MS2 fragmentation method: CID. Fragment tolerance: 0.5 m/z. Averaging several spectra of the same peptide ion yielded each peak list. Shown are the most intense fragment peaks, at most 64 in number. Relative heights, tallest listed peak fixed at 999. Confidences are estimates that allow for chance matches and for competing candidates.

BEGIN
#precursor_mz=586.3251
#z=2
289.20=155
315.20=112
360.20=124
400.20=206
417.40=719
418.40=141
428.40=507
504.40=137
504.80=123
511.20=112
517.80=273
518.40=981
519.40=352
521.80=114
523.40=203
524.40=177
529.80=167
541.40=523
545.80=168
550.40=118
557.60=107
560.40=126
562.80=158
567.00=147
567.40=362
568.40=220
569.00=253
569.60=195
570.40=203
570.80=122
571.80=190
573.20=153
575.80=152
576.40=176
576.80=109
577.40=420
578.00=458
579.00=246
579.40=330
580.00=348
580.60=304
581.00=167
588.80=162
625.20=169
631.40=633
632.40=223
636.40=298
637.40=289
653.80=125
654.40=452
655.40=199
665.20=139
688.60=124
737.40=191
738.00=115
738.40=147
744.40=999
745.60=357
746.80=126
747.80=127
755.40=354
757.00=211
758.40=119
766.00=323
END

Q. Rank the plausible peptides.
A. [Acetyl]-ASNILITGANR, very strong, 99%

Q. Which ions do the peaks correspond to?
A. 744.40: y7 | 518.40: y5 | 417.40: y4 | 631.40: y6 | 541.40: b5 | 428.40: b4 | 654.40: b6 | 577.40: p-H2O++ | 745.60: y7 13C | 755.40: b7 | 519.40: y5 13C | 636.40: b6-H2O | 632.40: y6 13C | 400.20: a4 or y4-NH3 | 523.40: b5-H2O | 655.40: b6 13C | 737.40: b7-H2O | 289.20: y2 | 418.40: y4 13C | 360.20: y3 | 315.20: b3